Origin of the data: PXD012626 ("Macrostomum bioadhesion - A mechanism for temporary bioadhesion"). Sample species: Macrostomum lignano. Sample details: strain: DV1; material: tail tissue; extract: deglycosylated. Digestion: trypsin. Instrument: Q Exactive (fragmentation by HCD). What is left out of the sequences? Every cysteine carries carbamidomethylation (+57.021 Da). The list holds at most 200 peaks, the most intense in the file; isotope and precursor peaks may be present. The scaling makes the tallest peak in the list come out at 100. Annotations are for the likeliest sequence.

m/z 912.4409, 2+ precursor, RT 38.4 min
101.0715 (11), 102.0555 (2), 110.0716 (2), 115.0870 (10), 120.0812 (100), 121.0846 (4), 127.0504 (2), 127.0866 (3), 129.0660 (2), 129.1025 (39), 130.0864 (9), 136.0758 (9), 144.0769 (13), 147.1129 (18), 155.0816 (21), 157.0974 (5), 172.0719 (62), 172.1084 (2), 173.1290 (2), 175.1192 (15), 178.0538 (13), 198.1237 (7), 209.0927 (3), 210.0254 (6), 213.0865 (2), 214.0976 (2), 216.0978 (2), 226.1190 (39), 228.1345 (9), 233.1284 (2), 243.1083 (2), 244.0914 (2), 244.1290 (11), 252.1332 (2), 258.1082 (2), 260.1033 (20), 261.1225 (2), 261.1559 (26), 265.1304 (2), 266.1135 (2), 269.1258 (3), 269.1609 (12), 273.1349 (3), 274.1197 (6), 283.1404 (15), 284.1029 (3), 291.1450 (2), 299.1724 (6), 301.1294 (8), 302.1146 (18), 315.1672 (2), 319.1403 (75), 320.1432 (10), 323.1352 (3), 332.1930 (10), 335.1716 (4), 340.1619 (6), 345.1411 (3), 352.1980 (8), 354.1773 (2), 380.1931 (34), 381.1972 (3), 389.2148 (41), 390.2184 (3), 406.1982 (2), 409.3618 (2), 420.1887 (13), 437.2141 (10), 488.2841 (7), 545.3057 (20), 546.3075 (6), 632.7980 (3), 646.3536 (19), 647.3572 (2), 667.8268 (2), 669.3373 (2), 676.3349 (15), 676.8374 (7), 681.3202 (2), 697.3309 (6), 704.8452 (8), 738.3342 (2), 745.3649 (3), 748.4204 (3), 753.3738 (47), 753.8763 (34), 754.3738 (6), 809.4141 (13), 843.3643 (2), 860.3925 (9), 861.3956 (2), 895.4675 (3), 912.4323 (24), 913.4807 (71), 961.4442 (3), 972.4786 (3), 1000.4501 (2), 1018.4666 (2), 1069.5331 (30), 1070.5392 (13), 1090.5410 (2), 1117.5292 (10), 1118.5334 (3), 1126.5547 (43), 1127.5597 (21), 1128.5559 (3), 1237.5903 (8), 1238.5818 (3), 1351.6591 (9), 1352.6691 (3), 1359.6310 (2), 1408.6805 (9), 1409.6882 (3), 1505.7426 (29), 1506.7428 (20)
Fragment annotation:
- 147.1129: y1
- 261.1559: y2
- 332.1930: y3
- 389.2148: y4
- 488.2841: y5
- 545.3057: y6
- 646.3536: y7
- 809.4141: y8
- 972.4786: y9
- 1069.5331: y10
- 1126.5547: y11
- 1351.6591: y13
- 676.3349: y13 2+
- 1408.6805: y14
- 704.8452: y14 2+
- 1505.7426: y15
- 753.3738: y15 2+
- 172.0719: b2
- 319.1403: b3
- 129.1025: y1-H2O
- 130.0864: y1-NH3
- 244.1290: y2-NH3
- 315.1672: y3-NH3
- 1237.5903: y12-NH3
- 667.8268: y13-NH3 2+
- 301.1294: b3-H2O
- 302.1146: b3-NH3
- 144.0769: a2
- 291.1450: a3
- 127.0866: int(PG-CO)
- 129.0660: int(GA)
- 155.0816: int(PG)
- 157.0974: int(GV)
- 198.1237: int(PQ-CO)
- 226.1190: int(PQ)
- 228.1345: int(VGA)
- 233.1284: int(PY-CO)
- 243.1083: int(GAN)
- 252.1332: int(PGP)
- 261.1225: int(PY)
- 283.1404: int(GPQ)
- 340.1619: int(GPQG)
- 380.1931: int(PGPQ)
- 437.2141: int(PGPQG)
- 681.3202: int(PYYTGV)
- 101.0715: imm. Q
- 120.0812: imm. F
- 136.0758: imm. Y
- 121.0846: imm. F M+1
- 320.1432: b3 M+1
- 381.1972: int(PGPQ) M+1
- 390.2184: y4 M+1
- 546.3075: y6 M+1
- 647.3572: y7 M+1
- 676.8374: y13 2+ M+1
- 753.8763: y15 2+ M+1
- 754.3738: y15 2+ M+2
- 1070.5392: y10 M+1
- 1127.5597: y11 M+1
- 1128.5559: y11 M+2
- 1352.6691: y13 M+1
- 1409.6882: y14 M+1
- 1506.7428: y15 M+1
ID: NGFPGPQGPYYTGVGANK [0.99]
Chemical formula: C83H118N22O25; Monoisotopic mass: 1822.8638 Da; Precursor error: +1.9 ppm; Intensity explained: 76%; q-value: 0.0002; Observed mass: 1822.867 Da; Order taken from the database: N1-G2, P6-Q7